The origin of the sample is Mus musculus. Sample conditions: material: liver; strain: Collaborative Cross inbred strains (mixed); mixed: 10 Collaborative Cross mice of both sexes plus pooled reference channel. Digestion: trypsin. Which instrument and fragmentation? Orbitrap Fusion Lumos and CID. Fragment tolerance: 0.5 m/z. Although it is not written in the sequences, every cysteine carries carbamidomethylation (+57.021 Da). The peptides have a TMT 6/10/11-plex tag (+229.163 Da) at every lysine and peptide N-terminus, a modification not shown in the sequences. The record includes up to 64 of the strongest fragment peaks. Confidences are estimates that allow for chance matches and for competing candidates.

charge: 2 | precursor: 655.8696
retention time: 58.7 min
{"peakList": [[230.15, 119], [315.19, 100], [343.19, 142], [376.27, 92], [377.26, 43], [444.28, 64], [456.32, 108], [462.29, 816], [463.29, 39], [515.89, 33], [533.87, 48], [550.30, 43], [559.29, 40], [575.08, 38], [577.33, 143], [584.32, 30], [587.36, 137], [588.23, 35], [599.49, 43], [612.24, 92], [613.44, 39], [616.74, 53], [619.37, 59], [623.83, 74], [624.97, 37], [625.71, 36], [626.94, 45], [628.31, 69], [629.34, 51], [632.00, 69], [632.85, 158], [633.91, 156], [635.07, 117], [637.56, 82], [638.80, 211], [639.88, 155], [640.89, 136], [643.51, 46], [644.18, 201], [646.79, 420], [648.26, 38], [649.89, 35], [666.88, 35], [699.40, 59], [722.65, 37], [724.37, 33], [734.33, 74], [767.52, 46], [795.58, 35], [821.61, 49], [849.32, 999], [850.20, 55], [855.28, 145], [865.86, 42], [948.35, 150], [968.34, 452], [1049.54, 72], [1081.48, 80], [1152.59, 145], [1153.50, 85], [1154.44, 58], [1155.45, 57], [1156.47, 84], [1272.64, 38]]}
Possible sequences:
1. IIMFDVTSR: 0.99
Share of listed intensity explained: 54%; Bond coverage: 7 of 8; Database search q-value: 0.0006; Termini: one end was not made by the enzyme; Order not shown by the fragments: S8-R9
Peak identities: 462.29 -> y_4 | 577.33 -> y_5 | 724.37 -> y_6 | 855.28 -> y_7 | 968.34 -> y_8 | 343.19 -> b_1 | 456.32 -> b_2 | 587.36 -> b_3 | 734.33 -> b_4 | 849.32 -> b_5 | 948.35 -> b_6 | 1049.54 -> b_7 | 444.28 -> y_4-H2O | 315.19 -> a_1 | 646.79 -> p-H2O^2+ | 463.29 -> y_4 iso1 | 588.23 -> b_3 iso1 | 850.20 -> b_5 iso1